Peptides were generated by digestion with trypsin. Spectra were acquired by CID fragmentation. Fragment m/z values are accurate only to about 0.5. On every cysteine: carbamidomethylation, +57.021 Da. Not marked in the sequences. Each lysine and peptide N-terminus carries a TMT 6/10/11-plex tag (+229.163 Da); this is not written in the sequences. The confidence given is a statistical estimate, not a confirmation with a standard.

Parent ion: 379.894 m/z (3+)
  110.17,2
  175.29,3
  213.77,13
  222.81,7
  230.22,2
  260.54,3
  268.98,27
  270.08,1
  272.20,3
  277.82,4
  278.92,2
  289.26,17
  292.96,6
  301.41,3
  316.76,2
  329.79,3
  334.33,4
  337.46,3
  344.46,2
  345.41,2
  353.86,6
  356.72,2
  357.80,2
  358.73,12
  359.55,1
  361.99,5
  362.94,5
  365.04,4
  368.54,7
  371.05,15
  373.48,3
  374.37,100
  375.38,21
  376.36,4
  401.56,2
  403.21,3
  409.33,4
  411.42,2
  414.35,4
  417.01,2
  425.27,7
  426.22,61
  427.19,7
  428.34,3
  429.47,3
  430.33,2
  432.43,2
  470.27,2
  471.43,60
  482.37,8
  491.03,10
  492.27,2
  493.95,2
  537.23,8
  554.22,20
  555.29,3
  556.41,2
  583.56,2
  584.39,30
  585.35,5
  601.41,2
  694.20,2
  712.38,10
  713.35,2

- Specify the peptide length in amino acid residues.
  8 amino acid residues.

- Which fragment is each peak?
  y(2) 289.26, y(3) 426.22, y(3)^2 213.77, y(4) 554.22, y(4)^2 277.82, y(5)^2 334.33, b(2) 414.35, b(3) 471.43, b(4) 584.39, b(5) 712.38, b(6)^2 425.27, b(7)^2 482.37, y(3) isotope 427.19, y(4) isotope 555.29, b(4) isotope 585.35, b(5) isotope 713.35

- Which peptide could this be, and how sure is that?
  ALGLQHNR, probability 99%

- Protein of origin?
  R3H and coiled-coil domain-containing protein 1 (R3hcc1, Q8BSI6), residues 468 to 475.

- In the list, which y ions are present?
  y2, y3, y4 and y5.